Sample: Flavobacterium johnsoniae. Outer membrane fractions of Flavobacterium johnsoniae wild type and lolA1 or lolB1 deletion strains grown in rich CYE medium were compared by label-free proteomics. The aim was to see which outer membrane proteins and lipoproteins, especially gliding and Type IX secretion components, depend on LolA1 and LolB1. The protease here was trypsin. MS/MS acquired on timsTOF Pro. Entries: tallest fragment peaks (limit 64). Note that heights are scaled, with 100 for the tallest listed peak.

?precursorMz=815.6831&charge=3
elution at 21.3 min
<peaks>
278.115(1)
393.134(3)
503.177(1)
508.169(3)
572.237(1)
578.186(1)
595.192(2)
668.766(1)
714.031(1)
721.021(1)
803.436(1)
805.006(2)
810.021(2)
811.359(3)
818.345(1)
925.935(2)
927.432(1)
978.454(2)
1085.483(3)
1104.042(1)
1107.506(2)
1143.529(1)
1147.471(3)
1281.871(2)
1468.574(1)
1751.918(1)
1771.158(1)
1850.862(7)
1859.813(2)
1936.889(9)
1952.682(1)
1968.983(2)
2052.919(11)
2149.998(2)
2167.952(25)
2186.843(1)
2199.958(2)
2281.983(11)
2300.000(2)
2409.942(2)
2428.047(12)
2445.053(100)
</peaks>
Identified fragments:
278.115	b(2)+
393.134	b(3)+
508.169	b(4)+
595.192	b(5)+
810.021	prec-NH3+++
925.935	y(17)++
978.454	y(9)+
1107.506	y(10)+
1850.862	y(17)+
2052.919	y(19)+
2167.952	y(20)+
2281.983	y(21)+
2445.053	prec+
Proposed sequence: YNDDSGQDDSLKESSFNNPANK
How sure: 90%
Mods: none
Chemical formula: C100H149N29O43
Theoretical neutral mass: 2444.0364 Da
Error: -3.7 ppm
Matched intensity: 73%
Backbone bonds with an ion: 7 of 21
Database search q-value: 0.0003
Observed mass: 2444.027 Da
Cleavage: one end was not made by the enzyme
Order taken from the database: G6-K12, S14-K22